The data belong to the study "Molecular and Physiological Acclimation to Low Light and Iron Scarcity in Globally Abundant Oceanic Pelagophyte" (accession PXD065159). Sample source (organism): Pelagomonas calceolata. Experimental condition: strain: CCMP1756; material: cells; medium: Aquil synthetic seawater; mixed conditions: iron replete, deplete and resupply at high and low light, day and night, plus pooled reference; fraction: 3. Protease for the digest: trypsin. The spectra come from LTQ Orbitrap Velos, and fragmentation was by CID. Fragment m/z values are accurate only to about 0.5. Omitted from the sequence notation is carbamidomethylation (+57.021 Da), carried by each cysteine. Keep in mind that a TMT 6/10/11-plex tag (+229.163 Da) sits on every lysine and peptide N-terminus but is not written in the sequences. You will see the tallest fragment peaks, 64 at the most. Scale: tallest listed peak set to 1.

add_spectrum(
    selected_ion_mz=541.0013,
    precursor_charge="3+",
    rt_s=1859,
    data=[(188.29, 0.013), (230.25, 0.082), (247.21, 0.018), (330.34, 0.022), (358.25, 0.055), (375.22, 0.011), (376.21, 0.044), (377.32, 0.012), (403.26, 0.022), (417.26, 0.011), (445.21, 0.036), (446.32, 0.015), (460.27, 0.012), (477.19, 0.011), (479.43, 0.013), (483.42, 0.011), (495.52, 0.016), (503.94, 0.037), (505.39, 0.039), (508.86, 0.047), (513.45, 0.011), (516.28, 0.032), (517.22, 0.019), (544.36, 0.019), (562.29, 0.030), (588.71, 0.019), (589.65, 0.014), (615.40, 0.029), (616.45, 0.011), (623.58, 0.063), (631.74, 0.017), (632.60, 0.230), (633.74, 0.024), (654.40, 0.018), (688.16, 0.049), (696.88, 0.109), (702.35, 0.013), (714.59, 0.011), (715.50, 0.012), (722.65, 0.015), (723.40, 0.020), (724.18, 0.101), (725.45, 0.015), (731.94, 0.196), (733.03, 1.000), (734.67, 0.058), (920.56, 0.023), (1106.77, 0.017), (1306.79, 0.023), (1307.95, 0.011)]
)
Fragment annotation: 376.21 = y1 +K; 505.39 = y2 +E; 562.29 = y3 +G; 503.94 = y5(2+) +SK; 632.60 = y8(2+) +SVA; 445.21 = b2 +QS; 615.40 = b4 +VA; 702.35 = b5 +S; 516.28 = a3; 377.32 = y1 13C; 446.32 = b2 13C; 616.45 = b4 13C
Suggested sequence: QSVASKGEK (confidence 99%)
Mods: only the fixed ones | Share of listed intensity explained: 19% | From protein: Ras-related protein Rab-11A (PECAL_4P22700, A0A8J2SUF2) | Species: Pelagomonas calceolata | Neutral mass: 1619.982 Da